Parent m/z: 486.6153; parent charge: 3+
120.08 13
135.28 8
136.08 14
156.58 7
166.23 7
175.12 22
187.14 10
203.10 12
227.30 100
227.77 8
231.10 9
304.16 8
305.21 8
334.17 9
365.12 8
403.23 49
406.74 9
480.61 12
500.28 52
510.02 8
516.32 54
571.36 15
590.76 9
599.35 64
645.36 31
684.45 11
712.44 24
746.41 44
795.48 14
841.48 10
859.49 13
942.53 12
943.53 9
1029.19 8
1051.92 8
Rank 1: RLTEVLTEIVER
How sure: 99%
Runners-up: nothing close
Mods: none | Elemental formula: C63H112N18O21 | Theoretical neutral mass: 1456.8249 Da | Error: -0.6 ppm | Intensity explained: 65% | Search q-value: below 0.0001 | Observed mass: 1456.824 Da | Residues whose order the peaks leave open: R1-E4
Annotation: {"175.12": "y1", "304.16": "y2", "403.23": "y3", "516.32": "y4", "645.36": "y5", "746.41": "y6", "859.49": "y7", "500.28": "b4", "599.35": "b5", "712.44": "b6", "942.53": "b8", "841.48": "y7-H2O", "795.48": "b7-H2O", "571.36": "a5", "684.45": "a6", "480.61": "p-H2O³⁺", "203.10": "internal-TE-CO", "231.10": "internal-TE"}

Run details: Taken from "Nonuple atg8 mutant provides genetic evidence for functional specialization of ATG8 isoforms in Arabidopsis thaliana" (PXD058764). The sample analysed here came from Arabidopsis thaliana. The protease used was trypsin. MS instrument: Orbitrap Exploris 480 | fragmentation: HCD.